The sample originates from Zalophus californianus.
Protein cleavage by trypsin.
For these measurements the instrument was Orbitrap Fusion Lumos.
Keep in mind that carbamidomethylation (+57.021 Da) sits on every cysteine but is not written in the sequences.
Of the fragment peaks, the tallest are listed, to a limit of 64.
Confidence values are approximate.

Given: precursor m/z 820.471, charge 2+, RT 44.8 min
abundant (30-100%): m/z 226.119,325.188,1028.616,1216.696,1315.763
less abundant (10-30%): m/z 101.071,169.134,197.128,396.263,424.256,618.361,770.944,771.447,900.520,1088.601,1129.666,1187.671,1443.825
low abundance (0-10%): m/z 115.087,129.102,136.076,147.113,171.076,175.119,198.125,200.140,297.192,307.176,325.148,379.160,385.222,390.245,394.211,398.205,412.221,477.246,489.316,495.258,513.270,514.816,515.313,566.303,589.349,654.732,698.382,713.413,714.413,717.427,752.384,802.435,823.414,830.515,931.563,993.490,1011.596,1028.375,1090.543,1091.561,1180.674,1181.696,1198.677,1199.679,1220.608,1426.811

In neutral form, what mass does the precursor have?
The m/z less the proton mass (1.00728), all multiplied by 2, is 1638.927 Da.

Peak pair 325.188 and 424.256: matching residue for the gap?
The match is valine (V): gap 99.068, residue mass 99.068.

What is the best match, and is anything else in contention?
VPQVSTPTLVEVSRK
Confidence in the match: 99%

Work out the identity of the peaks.
147.113 -> y1, 390.245 -> y3, 489.316 -> y4, 618.361 -> y5, 717.427 -> y6, 830.515 -> y7, 931.563 -> y8, 1028.616 -> y9, 514.816 -> y9^2, 1129.666 -> y10, 1216.696 -> y11, 1315.763 -> y12, 1443.825 -> y13, 770.944 -> y14^2, 197.128 -> b2, 325.188 -> b3, 424.256 -> b4, 129.102 -> y1-H2O, 1011.596 -> y9-NH3, 1198.677 -> y11-H2O, 1199.679 -> y11-NH3, 1426.811 -> y13-NH3, 713.413 -> y13-H2O^2, 307.176 -> b3-H2O, 169.134 -> a2, 297.192 -> a3, 396.263 -> a4, 198.125 -> internal PQ-CO, 226.119 -> internal PQ, 412.221 -> internal PQVS, 513.270 -> internal PQVST, 101.071 -> imm(Q), 515.313 -> y9^2 iso1, 771.447 -> y14^2 iso1

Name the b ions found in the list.
b2, b3 and b4.